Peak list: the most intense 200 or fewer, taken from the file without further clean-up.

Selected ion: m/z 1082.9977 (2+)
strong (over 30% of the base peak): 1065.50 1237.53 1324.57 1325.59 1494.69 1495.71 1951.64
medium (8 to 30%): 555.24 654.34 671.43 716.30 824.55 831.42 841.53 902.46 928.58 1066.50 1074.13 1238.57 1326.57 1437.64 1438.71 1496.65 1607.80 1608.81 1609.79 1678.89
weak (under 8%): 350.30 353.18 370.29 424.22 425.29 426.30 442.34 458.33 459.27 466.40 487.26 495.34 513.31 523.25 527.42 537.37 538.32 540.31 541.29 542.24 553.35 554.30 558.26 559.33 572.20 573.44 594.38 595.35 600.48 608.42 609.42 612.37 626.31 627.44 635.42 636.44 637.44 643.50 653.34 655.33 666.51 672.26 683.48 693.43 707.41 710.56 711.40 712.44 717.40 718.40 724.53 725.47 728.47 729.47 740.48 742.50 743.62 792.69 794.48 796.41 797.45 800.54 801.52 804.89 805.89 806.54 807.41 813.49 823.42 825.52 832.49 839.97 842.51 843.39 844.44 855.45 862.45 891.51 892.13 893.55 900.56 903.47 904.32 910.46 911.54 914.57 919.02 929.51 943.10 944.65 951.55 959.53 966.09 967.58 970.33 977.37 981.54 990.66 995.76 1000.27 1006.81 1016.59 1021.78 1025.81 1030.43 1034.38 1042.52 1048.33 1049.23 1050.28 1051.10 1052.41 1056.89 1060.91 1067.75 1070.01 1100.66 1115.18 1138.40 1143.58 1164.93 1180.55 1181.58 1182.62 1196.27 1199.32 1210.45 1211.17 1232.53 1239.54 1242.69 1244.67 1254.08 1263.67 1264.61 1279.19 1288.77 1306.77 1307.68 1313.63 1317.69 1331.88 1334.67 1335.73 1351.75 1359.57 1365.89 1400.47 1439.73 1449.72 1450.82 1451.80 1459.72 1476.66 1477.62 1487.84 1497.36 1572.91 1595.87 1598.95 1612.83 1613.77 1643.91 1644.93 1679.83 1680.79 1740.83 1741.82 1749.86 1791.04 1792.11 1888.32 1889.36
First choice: VNDSAAIGISGDYADYQFMK
P(correct): 0.99
Next best: n/a
Mods: none
Elemental formula: C95H141N23O33S
Monoisotopic mass: 2163.9783 Da
Precursor mass error: +1.2 ppm
Cleavages seen: 14 of 19
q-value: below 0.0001
Measured neutral mass: 2163.981 Da
Stretches of unproven order: V1-S4, F18-K20
Marked peaks: y13+ (1494.69), y11+ (1324.57), y13+ 13C (1495.71), y11+ 13C (1325.59), y10+ (1237.53), y8+ (1065.50), y10+ 13C (1238.57), b9+ (841.53), y14+ (1607.80), b9-NH3+ (824.55), y14+ 13C (1608.81), b7+ (671.43), y12+ (1437.64), b7-NH3+ (654.34), y7+ (902.46), b10+ (928.58), y6+ (831.42), prec-H2O++ (1074.13), y12+ 13C (1438.71), y5+ (716.30), y15+ (1678.89), y8+ 13C (1066.50), b9-H2O+ (823.42), b10-H2O+ (910.46), b9+ 13C (842.51), y9+ (1180.55), y7+ 13C (903.47), y15+ 13C (1679.83), b6-NH3+ (541.29), y3+ (425.29), b8+ (728.47), y6+ 13C (832.49), y9+ 13C (1181.58), y4+ (553.35), b9-NH3+ 13C (825.52), b7-NH3+ 13C (655.33), b17+ (1740.83), y5+ 13C (717.40), b6+ (558.26), b8-NH3+ (711.40), b13+ (1263.67), b7-H2O+ (653.34), b15+ (1449.72), y13-H2O+ (1476.66), b16+ (1612.83), a10+ (900.56), b17+ 13C (1741.82), b14+ (1334.67), b14+ 13C (1335.73), b13+ 13C (1264.61), b16+ 13C (1613.77), b15+ 13C (1450.82), a5+ (459.27), y16+ (1749.86), b6-H2O+ (540.31), b7+ 13C (672.26), b8-NH3+ 13C (712.44), b10+ 13C (929.51), b5+ (487.26), b8+ 13C (729.47), y3+ 13C (426.30), b6-NH3+ 13C (542.24)

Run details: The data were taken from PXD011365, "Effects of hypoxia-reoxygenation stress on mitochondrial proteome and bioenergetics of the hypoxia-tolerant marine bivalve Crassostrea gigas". The analysed material came from Magallana gigas. Sample conditions: material: gill mitochondria; extract: phosphoprotein-enriched mitochondrial proteins. The digesting enzyme was trypsin. Expect fragment mass errors of up to 0.5 m/z.